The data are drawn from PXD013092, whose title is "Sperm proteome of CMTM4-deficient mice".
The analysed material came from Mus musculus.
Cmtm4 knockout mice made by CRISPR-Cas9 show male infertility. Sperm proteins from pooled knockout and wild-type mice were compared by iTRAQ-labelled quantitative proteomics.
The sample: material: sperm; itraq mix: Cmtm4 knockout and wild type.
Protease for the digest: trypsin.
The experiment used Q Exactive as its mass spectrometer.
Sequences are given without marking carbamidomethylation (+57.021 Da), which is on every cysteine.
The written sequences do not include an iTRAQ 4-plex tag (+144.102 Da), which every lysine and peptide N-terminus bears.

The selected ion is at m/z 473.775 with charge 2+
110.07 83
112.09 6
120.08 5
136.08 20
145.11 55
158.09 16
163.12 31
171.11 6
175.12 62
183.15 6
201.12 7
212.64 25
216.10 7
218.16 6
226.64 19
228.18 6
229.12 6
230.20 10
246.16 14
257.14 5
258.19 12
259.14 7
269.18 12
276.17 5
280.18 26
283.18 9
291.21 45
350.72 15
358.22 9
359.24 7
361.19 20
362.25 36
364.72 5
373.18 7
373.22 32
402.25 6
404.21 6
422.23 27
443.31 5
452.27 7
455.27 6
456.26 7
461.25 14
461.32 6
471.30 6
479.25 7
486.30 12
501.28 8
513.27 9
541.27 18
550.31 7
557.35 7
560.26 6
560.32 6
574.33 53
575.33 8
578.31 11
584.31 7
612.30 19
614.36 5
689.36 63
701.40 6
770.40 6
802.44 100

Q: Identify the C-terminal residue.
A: Arginine (R)

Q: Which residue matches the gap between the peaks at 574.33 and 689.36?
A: The gap amounts to 115.03; the matching residue is aspartate (D) at residue mass 115.03.

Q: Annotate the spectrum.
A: y6 = 689.36, y1 = 175.12, cleaved tag = 145.11, y5 = 574.33, b2 = 373.22, y1-NH3 = 158.09, y4 = 461.25, b3 = 486.30, b1 = 258.19, a1 = 230.20, y2-NH3 = 259.14, y3-NH3 = 373.18, b4 = 557.35, immonium R-NH3 = 112.09, y2 = 276.17

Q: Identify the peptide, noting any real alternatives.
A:
#1 IDIANTR 0.98

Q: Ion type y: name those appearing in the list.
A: y1, y2, y4, y5 and y6.

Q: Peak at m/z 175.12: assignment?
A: For m/z 175.12, the assignment is y1: the last residue (R), charge 1+.